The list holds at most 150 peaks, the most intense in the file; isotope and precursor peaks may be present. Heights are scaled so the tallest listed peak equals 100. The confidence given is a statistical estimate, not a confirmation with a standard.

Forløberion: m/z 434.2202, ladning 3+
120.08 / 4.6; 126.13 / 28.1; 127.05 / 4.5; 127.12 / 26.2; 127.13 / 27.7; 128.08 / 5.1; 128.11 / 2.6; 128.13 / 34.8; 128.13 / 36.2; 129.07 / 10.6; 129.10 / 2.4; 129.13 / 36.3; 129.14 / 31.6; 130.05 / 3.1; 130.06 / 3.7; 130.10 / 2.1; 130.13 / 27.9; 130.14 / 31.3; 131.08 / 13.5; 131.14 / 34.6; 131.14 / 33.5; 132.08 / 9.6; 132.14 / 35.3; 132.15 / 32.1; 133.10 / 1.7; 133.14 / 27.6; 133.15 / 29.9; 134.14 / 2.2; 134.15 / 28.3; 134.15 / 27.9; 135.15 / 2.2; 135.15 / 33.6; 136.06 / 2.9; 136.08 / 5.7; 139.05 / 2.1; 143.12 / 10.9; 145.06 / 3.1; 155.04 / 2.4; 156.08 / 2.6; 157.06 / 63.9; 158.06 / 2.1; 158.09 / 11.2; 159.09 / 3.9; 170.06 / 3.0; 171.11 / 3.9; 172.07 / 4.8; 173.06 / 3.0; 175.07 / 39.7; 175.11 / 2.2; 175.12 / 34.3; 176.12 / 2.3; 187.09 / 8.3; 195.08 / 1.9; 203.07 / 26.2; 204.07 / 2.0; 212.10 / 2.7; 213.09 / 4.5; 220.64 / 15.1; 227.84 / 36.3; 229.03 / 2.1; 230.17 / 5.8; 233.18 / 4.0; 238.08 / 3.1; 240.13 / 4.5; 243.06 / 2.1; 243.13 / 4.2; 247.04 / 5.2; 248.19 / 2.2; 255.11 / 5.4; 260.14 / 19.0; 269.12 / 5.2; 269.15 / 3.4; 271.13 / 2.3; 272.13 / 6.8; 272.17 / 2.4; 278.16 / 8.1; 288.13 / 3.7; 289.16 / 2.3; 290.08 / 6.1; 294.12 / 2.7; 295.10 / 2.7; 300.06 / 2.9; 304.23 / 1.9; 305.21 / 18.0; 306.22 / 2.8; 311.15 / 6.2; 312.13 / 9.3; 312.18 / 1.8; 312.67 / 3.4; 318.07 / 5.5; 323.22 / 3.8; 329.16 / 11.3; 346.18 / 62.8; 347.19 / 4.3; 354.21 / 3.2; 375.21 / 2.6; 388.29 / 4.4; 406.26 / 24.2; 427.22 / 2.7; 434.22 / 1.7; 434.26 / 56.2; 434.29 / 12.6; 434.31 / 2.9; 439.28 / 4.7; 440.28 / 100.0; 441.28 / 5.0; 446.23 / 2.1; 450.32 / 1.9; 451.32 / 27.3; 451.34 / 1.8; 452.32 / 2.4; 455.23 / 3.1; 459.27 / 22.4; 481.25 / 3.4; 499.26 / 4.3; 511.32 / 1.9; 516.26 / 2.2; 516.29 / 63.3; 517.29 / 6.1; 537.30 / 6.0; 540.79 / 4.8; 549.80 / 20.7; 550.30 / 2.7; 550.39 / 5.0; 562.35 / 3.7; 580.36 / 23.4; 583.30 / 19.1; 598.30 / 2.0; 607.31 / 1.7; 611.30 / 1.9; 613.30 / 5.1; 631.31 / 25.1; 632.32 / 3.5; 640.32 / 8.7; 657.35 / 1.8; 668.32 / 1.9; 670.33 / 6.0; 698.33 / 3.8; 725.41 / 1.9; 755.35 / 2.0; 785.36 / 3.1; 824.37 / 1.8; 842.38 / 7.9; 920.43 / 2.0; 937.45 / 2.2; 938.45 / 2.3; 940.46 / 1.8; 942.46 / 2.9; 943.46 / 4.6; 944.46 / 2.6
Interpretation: (+304.21)-SDYDGIGNR (0.98)
Theoretical neutral mass: 1299.6380 Da
Bonds covered: 6 of 8
Source protein: ATP-dependent RNA helicase DDX3Y (DDX3Y, O15523)
Protein's organism: Homo sapiens
Measured neutral mass: 1299.639 Da
Assignments: 126.13 -> reporter | 127.12 -> reporter | 127.13 -> reporter | 128.13 -> reporter | 128.13 -> reporter | 129.13 -> reporter | 129.14 -> reporter | 130.13 -> reporter | 130.14 -> reporter | 131.14 -> reporter | 131.14 -> reporter | 132.14 -> reporter | 132.15 -> reporter | 133.14 -> reporter | 133.15 -> reporter | 134.14 -> reporter | 134.15 -> reporter | 134.15 -> reporter | 135.15 -> reporter | 135.15 -> reporter | 136.08 -> Y immonium | 158.09 -> y1-NH3 | 175.12 -> y1 | 176.12 -> y1 iso1 | 272.13 -> y2-NH3 | 289.16 -> y2 | 305.21 -> tag ion | 306.22 -> tag ion iso1 | 329.16 -> y3-NH3 | 346.18 -> y3 | 347.19 -> y3 iso1 | 434.22 -> precursor+++ | 459.27 -> y4 | 499.26 -> y5-NH3 | 516.29 -> y5 | 517.29 -> y5 iso1 | 613.30 -> y6-H2O | 631.31 -> y6 | 632.32 -> y6 iso1 | 670.33 -> b3 | 785.36 -> b4 | 824.37 -> b5-H2O | 842.38 -> b5

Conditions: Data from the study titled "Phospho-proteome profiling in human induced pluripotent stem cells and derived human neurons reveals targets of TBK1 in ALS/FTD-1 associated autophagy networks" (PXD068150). The sample was obtained from Homo sapiens. The sample: method: TMTpro 18-plex, Orbitrap HCD MS2. Peptides were generated by digestion with trypsin. Peptides were fragmented with HCD.